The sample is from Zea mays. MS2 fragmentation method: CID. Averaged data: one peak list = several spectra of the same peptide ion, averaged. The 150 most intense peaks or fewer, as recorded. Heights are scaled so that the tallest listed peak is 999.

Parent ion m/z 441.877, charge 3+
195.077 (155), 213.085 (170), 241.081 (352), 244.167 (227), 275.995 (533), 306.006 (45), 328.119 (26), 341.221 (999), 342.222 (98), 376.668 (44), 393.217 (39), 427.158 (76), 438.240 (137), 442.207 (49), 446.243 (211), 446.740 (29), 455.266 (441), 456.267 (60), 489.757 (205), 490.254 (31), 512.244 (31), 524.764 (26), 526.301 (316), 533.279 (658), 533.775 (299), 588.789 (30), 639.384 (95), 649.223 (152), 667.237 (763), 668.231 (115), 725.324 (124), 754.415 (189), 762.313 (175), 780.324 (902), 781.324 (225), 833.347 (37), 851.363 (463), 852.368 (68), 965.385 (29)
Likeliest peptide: EESSHDLANPPK
Confidence: 99%
PTMs: none
Formula: C55H86N16O22
Theoretical neutral mass: 1322.6103 Da
Explained intensity: 82%
Bonds covered: 9 of 11
Fragment assignments:
241.081,b(2)-H2O
244.167,y(2)
328.119,b(3)-H2O
341.221,y(3)
342.222,y(3) M+1
427.158,int SSHD
438.240,y(4)-NH3
446.243,y(8)^2
446.740,y(8)^2 M+1
455.266,y(4)
456.267,y(4) M+1
489.757,y(9)^2
490.254,y(9)^2 M+1
524.764,y(10)-NH3^2
526.301,y(5)
533.279,y(10)^2
533.775,y(10)^2 M+1
588.789,y(11)-H2O^2
639.384,y(6)
667.237,b(6)-H2O
668.231,b(6)-H2O M+1
754.415,y(7)
780.324,b(7)-H2O
781.324,b(7)-H2O M+1
851.363,b(8)-H2O
852.368,b(8)-H2O M+1